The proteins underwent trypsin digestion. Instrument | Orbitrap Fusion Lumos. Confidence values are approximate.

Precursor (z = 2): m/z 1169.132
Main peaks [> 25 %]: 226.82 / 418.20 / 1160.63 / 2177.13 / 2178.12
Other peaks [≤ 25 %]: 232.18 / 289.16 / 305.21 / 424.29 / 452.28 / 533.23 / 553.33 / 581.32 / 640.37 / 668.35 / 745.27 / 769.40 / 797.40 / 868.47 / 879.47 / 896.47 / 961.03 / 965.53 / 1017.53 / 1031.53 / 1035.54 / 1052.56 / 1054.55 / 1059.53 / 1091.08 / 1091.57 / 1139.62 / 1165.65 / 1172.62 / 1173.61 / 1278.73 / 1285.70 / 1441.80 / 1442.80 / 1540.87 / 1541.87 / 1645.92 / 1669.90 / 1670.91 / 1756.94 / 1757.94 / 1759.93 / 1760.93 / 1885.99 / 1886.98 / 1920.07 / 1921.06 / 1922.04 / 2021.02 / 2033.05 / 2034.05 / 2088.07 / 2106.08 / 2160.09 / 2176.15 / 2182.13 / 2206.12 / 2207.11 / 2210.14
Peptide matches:
1. (tmtpro)-FESEVYILSK(tmtpro)DEGGR, probability 99%
PTMs: a TMTpro tag on the N-terminus and a TMTpro tag on K10 | Monoisotopic mass: 2336.2509 Da | Share of listed intensity explained: 49% | Bond coverage: 12 of 14 | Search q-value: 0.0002 | Measured neutral mass: 2336.249 Da
Annotated peaks:
ion	m/z
y4	418.20
prec-NH3^2	1160.63
b4	797.40
b5	896.47
b1	452.28
b2	581.32
y10 isotope	1442.80
y7	1052.56
y3	289.16
b6	1059.53
y8	1165.65
y10	1441.80
y9	1278.73
cleaved tag	305.21
b7 isotope	1173.61
b7	1172.62
a1	424.29
y5	533.23
y11	1540.87
a4	769.40
b8	1285.70
b3	668.35
y13	1756.94
b11	1920.07
a2	553.33
y6	965.53
y14	1885.99
y12 isotope	1670.91
a5	868.47
a6	1031.53
y7-NH3	1035.54
a3	640.37
y12	1669.90